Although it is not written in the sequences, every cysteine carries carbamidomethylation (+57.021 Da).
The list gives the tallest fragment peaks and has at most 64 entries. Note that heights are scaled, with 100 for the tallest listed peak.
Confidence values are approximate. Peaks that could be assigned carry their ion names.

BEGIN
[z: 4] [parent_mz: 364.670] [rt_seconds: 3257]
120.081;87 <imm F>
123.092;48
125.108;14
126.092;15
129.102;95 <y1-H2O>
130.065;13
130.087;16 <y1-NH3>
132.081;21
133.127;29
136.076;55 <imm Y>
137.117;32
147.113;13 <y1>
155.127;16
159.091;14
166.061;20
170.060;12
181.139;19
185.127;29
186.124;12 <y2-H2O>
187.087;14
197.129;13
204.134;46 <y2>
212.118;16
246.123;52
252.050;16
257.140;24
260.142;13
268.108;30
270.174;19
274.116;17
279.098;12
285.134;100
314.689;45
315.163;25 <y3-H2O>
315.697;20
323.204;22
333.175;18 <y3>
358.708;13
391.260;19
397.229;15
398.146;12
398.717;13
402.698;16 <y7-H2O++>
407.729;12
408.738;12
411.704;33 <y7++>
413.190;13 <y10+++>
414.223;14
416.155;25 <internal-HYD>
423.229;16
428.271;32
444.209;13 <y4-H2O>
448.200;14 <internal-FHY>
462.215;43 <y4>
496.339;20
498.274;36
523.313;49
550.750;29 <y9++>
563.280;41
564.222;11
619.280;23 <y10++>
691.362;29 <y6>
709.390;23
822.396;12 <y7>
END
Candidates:
#1 AFHYDMKTEEGK [0.99]
Modifications: none
Calculated mass: 1454.6500 Da
Cleavages seen: 8 of 11
Protein: Pantetheinase (VNN1, O95497)
Protein's organism: Homo sapiens

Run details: Source organism: Homo sapiens. Enzyme used for proteolysis: trypsin. Ion dissociation was performed by HCD.